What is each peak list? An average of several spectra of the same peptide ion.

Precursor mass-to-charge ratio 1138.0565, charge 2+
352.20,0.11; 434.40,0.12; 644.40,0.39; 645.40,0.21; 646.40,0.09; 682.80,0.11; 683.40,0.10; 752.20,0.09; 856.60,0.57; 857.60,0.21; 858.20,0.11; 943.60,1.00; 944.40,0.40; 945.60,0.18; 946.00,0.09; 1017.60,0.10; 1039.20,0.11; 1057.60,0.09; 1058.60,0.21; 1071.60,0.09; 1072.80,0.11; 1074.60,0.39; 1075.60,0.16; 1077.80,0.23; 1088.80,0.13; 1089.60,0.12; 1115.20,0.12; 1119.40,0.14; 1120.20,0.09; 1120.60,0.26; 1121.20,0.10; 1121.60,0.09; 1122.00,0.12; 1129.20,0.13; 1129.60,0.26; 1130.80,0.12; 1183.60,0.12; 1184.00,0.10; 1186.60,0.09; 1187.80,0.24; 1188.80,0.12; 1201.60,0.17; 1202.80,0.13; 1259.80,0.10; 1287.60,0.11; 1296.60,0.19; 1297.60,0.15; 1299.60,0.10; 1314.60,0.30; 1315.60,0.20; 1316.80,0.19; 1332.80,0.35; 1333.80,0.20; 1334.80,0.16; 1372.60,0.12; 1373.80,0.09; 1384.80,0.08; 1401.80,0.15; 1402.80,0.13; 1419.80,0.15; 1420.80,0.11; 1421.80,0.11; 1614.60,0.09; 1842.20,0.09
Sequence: AIAESGTAAMNAIMSPDPLSTAR
Estimated confidence: 0.90
Modified residues: none
Formula: C94H159N27O34S2
Explained intensity: 52%
Backbone bonds with an ion: 8 of 22
Identified fragments: y4 = 434.40 | y6 = 644.40 | y6 iso1 = 645.40 | b8-18 = 683.40 | y8 = 856.60 | y8 iso1 = 857.60 | y9 = 943.60 | y9 iso1 = 944.40 | y19^2 = 946.00 | b11 = 1017.60 | y10-17 = 1057.60 | b12-17 = 1071.60 | y10 = 1074.60 | y10 iso1 = 1075.60 | parent-18^2 = 1129.20 | b13-18 = 1183.60 | y11 = 1187.80 | y11 iso1 = 1188.80 | b13 = 1201.60 | b14 = 1332.80 | b14 iso1 = 1333.80 | b15-18 = 1401.80 | b15-18 iso1 = 1402.80 | b15 = 1419.80 | b15 iso1 = 1420.80

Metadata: The sample originates from Danio rerio. Fragmentation method: CID. Fragment masses are of low resolution, good to about 0.5 m/z.